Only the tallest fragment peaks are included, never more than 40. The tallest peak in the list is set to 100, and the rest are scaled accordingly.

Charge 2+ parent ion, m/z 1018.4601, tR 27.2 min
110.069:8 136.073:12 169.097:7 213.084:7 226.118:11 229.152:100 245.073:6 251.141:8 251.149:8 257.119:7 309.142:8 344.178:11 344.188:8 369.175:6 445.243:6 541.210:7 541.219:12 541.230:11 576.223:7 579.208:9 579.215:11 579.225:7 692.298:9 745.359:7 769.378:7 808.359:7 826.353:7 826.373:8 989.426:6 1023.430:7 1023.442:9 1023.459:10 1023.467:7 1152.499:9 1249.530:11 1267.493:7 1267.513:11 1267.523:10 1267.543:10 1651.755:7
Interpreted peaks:
* 229.152 = y2
* 136.073 = imm(Y)
* 541.219 = internal-PAGAED
* 579.215 = internal-HYYD
* 1249.530 = b10-H2O
* 344.178 = y3
* 226.118 = internal-PAG
* 1267.523 = b10
* 1152.499 = b9
* 110.069 = imm(H)
* 251.149 = internal-LH
* 826.373 = b7
* 769.378 = y8
* 213.084 = internal-DP
* 576.223 = b5
* 808.359 = b7-H2O
* 745.359 = internal-PAYLHY
* 169.097 = internal-PA
* 989.426 = b8
* 445.243 = internal-PAYL
* 245.073 = b2
Likeliest peptide: EDPAYLHYYDPAGAEDPL (fairly confident)
Mods: none
Monoisotopic mass: 2034.8847 Da
Precursor mass error: +10.3 ppm
Protein's organism: Homo sapiens
Precursor neutral mass: 2034.906 Da

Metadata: The analysed material came from Homo sapiens. Sample conditions: run type: fraction series; strain: IHW09061; material: HLA-homozygous B lymphoblastoid cells; medium: RPMI with 15% fetal bovine serum and sodium pyruvate; extract: HLA-DQ-bound peptides (SPVL3 antibody affinity eluate); fraction: RP-HPLC fraction 23. The samples were not digested with a protease. What were the spectra measured on? TripleTOF 5600.